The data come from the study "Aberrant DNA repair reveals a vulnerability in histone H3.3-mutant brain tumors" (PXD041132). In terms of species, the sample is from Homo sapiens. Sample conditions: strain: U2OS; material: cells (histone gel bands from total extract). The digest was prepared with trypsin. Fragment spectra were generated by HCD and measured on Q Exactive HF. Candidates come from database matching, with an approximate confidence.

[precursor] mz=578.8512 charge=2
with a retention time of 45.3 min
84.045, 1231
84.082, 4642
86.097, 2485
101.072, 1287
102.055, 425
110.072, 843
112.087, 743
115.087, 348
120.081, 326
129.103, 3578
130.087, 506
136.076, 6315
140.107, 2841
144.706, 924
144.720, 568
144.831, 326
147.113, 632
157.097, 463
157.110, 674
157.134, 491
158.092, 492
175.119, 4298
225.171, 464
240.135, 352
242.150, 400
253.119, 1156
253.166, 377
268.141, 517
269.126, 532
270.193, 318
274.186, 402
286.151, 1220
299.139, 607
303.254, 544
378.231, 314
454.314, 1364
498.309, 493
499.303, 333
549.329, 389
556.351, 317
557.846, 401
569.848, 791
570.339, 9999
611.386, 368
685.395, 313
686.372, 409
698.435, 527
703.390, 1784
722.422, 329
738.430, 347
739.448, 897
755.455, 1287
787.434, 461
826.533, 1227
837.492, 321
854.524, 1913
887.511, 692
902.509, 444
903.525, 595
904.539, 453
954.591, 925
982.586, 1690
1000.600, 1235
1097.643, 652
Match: RLK(+56.03)PFGVQR
Match confidence: 90%
PTMs: propionylation on K3 | Error: +0.2 ppm | Explained intensity: 58% | Backbone bonds with an ion: 7 of 8 | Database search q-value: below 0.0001 | Protein match: Glyoxylate reductase/hydroxypyruvate reductase (GRHPR, Q9UBQ7) | Residues: 171-179 | Organism: Homo sapiens | Residues whose order the peaks leave open: P4-F5
Matched peaks: 84.045 -> Imm-Q-NH3, 86.097 -> Imm-L/I, 101.072 -> Imm-Q, 112.087 -> Imm-R-NH3, 120.081 -> Imm-F, 129.103 -> internal-GV-CO, 157.097 -> internal-GV, 157.110 -> y_1-H2O, 158.092 -> y_1-NH3, 175.119 -> y_1, 253.166 -> b_2-NH3, 270.193 -> b_2, 286.151 -> y_2-NH3, 378.231 -> b_6^2+, 454.314 -> b_3, 569.848 -> p-H2O^2+, 570.339 -> p-NH3^2+, 698.435 -> b_5, 703.390 -> y_6, 738.430 -> b_6-NH3, 755.455 -> b_6, 826.533 -> a_7, 837.492 -> b_7-NH3, 854.524 -> b_7, 887.511 -> y_7, 954.591 -> a_8, 982.586 -> b_8, 1000.600 -> y_8